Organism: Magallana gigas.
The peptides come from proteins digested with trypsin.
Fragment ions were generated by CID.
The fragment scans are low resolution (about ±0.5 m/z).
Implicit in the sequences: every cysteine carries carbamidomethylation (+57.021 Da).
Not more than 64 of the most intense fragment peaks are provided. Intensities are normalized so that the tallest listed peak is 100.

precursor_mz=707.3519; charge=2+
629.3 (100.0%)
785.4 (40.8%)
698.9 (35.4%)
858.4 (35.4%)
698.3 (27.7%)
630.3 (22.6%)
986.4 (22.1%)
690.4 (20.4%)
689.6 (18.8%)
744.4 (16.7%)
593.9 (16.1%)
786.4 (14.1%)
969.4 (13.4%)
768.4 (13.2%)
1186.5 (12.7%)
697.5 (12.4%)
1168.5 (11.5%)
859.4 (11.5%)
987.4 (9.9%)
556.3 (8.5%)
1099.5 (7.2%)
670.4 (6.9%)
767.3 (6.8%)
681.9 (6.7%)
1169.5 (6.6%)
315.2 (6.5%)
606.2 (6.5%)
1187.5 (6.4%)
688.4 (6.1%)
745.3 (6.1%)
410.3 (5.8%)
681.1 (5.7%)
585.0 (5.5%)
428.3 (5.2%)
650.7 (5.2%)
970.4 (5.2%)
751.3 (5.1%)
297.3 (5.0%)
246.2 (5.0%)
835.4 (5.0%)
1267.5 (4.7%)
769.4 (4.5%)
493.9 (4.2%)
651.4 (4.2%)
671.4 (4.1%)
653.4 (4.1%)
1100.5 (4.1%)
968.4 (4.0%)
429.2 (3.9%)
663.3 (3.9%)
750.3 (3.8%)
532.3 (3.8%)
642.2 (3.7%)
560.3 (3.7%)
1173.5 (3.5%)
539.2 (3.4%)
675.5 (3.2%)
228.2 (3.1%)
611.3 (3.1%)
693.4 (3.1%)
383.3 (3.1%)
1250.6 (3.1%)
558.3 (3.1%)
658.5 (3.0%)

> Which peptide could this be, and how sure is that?
LNSLQNDPGNDVK
ID confidence: very high

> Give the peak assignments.
y2	246.2
y5	532.3
y6	629.3
y7	744.4
y8	858.4
y9	986.4
y9++	493.9
y10	1099.5
y11	1186.5
y11++	593.9
b4	428.3
b5	556.3
b6	670.4
b7	785.4
b11	1168.5
b12	1267.5
y6-H2O	611.3
y9-H2O	968.4
y9-NH3	969.4
b3-H2O	297.3
b4-H2O	410.3
b5-NH3	539.2
b6-NH3	653.4
b7-H2O	767.3
b7-NH3	768.4
b12-NH3	1250.6
precursor-H2O++	698.3
y6 iso1	630.3
y7 iso1	745.3
b7-NH3 iso1	769.4
b7 iso1	786.4
y8 iso1	859.4
y9-NH3 iso1	970.4
y9 iso1	987.4
y10 iso1	1100.5
y11 iso1	1187.5

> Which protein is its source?
ACB domain-containing protein (A0A8W8JWQ8), residues 47 to 59; number of other genes with the same peptide: 3.